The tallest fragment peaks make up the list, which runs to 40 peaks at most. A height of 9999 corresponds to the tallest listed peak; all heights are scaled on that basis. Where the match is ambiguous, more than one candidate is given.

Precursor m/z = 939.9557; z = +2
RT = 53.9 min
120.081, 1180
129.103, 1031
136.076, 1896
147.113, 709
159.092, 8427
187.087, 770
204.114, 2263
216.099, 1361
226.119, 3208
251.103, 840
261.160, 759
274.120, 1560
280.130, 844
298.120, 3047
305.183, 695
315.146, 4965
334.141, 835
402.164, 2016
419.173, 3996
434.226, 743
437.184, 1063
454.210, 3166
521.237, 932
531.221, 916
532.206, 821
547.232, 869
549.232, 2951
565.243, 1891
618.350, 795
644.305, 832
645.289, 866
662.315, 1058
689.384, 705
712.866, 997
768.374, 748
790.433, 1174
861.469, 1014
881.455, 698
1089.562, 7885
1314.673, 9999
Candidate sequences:
- YSWQPQPMATAAIESAK, probability 99%
Elemental formula: C84H127N21O26S
Backbone bonds with an ion: 11 of 16
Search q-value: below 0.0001
Fragment matches:
  147.11 y1
  305.18 y3
  434.23 y4
  618.35 y6
  689.38 y7
  790.43 y8
  861.47 y9
  1089.56 y11
  1314.67 y13
  251.10 b2
  437.18 b3
  565.24 b4
  129.10 y1-H2O
  712.87 y14-H2O++
  419.17 b3-H2O
  547.23 b4-H2O
  226.12 QP internal
  274.12 SW internal
  315.15 WQ internal
  454.21 PQPM internal
  136.08 imm. Y
  159.09 imm. W

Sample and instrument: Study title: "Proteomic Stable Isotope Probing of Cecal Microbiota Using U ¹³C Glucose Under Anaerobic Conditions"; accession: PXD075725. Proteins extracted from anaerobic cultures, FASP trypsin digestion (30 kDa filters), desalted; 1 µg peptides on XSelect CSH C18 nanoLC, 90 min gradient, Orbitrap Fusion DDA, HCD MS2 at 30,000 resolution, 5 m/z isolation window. Recorded for this sample: organism: mouse cecal microbiota; treatment: 100% U-13C glucose labelling; medium: deoxygenated M9 medium with 0.3 g/L sodium thioglycolate; setting: anaerobic incubation. Peptides were produced with trypsin as the protease. Instrument: Orbitrap Fusion Lumos (fragmentation by HCD).